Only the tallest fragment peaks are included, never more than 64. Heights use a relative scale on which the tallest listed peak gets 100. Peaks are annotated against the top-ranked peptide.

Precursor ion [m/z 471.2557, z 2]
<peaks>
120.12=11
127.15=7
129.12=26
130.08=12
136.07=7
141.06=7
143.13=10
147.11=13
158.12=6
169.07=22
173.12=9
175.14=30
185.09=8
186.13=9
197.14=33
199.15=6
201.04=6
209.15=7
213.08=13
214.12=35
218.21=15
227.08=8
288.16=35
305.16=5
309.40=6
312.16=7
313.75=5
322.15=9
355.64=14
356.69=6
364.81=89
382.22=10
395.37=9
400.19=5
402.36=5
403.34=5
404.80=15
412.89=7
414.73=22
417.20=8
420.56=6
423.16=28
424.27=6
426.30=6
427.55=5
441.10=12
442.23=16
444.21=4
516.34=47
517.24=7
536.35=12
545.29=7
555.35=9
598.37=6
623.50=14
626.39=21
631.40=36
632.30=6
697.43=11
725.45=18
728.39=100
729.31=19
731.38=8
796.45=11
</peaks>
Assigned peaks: 728.39 (y6) | 364.81 (y6++) | 516.34 (y4) | 631.40 (y5) | 214.12 (b2) | 288.16 (y2) | 197.14 (b2-NH3) | 175.14 (y1) | 729.31 (y6 iso1) | 186.13 (a2) | 417.20 (y3) | 517.24 (y4 iso1) | 632.30 (y5 iso1) | 426.30 (b4) | 158.12 (y1-NH3) | 400.19 (y3-NH3)
Best candidate: VNPDVELR (very high, 99%)
Precursor error: -1.0 ppm; Intensity explained: 48%; Backbone bonds with an ion: 6 of 7; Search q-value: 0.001; Measured neutral mass: 940.497 Da

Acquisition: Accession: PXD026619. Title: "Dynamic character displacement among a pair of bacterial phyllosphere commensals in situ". Organisms in this study: Rhizobium sp. Leaf68 and Sphingomonas sp. Leaf257. The digest was prepared with trypsin. These are HCD spectra acquired on Orbitrap Fusion. The fragment scans are low resolution (about ±0.5 m/z).